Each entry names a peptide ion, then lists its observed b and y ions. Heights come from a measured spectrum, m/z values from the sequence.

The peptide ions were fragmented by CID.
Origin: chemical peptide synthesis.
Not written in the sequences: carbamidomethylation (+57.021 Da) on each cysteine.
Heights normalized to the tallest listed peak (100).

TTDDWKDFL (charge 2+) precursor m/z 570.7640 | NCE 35
203.103	24	b(2)
279.170	8	y(2)
318.130	5	b(3)
394.197	2	y(3)
433.157	14	b(4)
469.716	30	y(7)++
505.217	28	b(8)++
520.240	8	y(8)++
522.292	22	y(4)
619.236	16	b(5)
708.372	24	y(5)
747.331	6	b(6)
823.398	20	y(6)
862.358	12	b(7)
938.425	100	y(7)
1009.426	44	b(8)
1039.473	2	y(8)

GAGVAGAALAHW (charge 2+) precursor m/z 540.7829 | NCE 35
186.087	4	b(3)
205.097	7	y(1)
285.156	20	b(4)
342.156	11	y(2)
356.193	27	b(5)
398.709	1	y(8)++
413.214	22	b(6)
438.738	10	b(11)++
448.243	2	y(9)++
476.754	6	y(10)++
484.251	9	b(7)
512.272	1	y(11)++
526.277	23	y(4)
555.289	8	b(8)
597.314	26	y(5)
668.352	26	y(6)
725.373	78	y(7)
739.410	9	b(10)
796.410	100	y(8)
876.469	28	b(11)
895.478	2	y(9)
952.500	4	y(10)

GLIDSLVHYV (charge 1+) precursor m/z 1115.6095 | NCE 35
418.208	15	y(3)
517.277	3	y(4)
599.340	3	b(6)
698.408	6	b(7)
717.393	8	y(6)
832.420	2	y(7)
835.467	43	b(8)
945.504	2	y(8)
998.531	100	b(9)

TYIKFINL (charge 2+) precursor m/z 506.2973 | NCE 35
246.145	13	y(2)
265.118	46	b(2)
359.229	2	y(3)
374.242	1	y(6)++
378.202	11	b(3)
440.750	19	b(7)++
455.773	2	y(7)++
634.392	23	y(5)
653.366	1	b(5)
747.476	100	y(6)
766.450	26	b(6)
880.493	13	b(7)

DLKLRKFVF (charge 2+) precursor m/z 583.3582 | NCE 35
265.155	3	y(2)
357.213	2	b(3)
377.750	2	b(6)++
412.223	2	y(3)
451.285	8	b(7)++
469.303	29	y(7)++
470.297	4	b(4)
500.819	100	b(8)++
525.845	82	y(8)++
540.318	6	y(4)
626.398	3	b(5)
696.419	6	y(5)
754.493	7	b(6)
809.503	12	y(6)
901.562	7	b(7)
937.598	4	y(7)
1000.630	3	b(8)

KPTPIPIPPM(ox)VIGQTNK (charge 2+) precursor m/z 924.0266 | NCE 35
327.203	5	b(3)
362.203	6	y(3)
490.262	2	y(4)
537.340	22	b(5)
544.812	1	b(10)++
547.283	21	y(5)
550.792	20	y(10)++
634.392	1	b(6)
650.888	2	b(12)++
655.860	12	y(12)++
660.367	11	y(6)
679.399	2	b(13)++
712.403	6	y(13)++
743.429	3	b(14)++
747.476	100	b(7)
759.436	5	y(7)
760.929	8	y(14)++
793.952	6	b(15)++
811.453	31	y(15)++
844.529	6	b(8)
850.974	18	b(16)++
859.979	19	y(16)++
906.471	27	y(8)
1003.524	5	y(9)
1088.617	3	b(10)
1100.577	92	y(10)
1187.686	7	b(11)
1213.661	2	y(11)
1300.770	29	b(12)
1310.714	60	y(12)
1357.791	5	b(13)
1423.798	2	y(13)
1485.850	11	b(14)
1520.850	21	y(14)
1586.897	4	b(15)
1621.898	4	y(15)
1700.940	1	b(16)

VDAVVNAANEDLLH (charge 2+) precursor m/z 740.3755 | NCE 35
215.103	2	b(2)
269.161	4	y(2)
286.140	20	b(3)
382.245	7	y(3)
385.208	34	b(4)
484.277	18	b(5)
497.272	14	y(4)
498.741	4	y(9)++
548.275	4	y(10)++
597.809	4	y(11)++
598.320	12	b(6)
626.314	14	y(5)
633.328	15	y(12)++
669.357	22	b(7)
690.841	4	y(13)++
811.394	63	y(7)
854.437	5	b(9)
882.432	34	y(8)
983.479	9	b(10)
996.474	100	y(9)
1095.543	68	y(10)
1098.506	5	b(11)
1194.611	8	y(11)
1211.590	3	b(12)
1265.648	1	y(12)
1324.674	2	b(13)

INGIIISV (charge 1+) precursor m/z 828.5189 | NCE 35
285.156	27	b(3)
398.240	49	b(4)
431.286	13	y(4)
511.324	100	b(5)
544.370	1	y(5)
601.392	4	y(6)
624.408	83	b(6)
711.440	33	b(7)
715.435	3	y(7)

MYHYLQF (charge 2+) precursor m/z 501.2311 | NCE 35
166.086	35	y(1)
294.145	9	y(2)
295.111	2	b(2)
354.179	2	y(5)++
354.662	3	b(5)++
407.229	2	y(3)
418.692	54	b(6)++
432.170	5	b(3)
435.711	3	y(6)++
570.292	2	y(4)
595.233	5	b(4)
707.351	10	y(5)
708.317	31	b(5)
836.376	100	b(6)
870.414	3	y(6)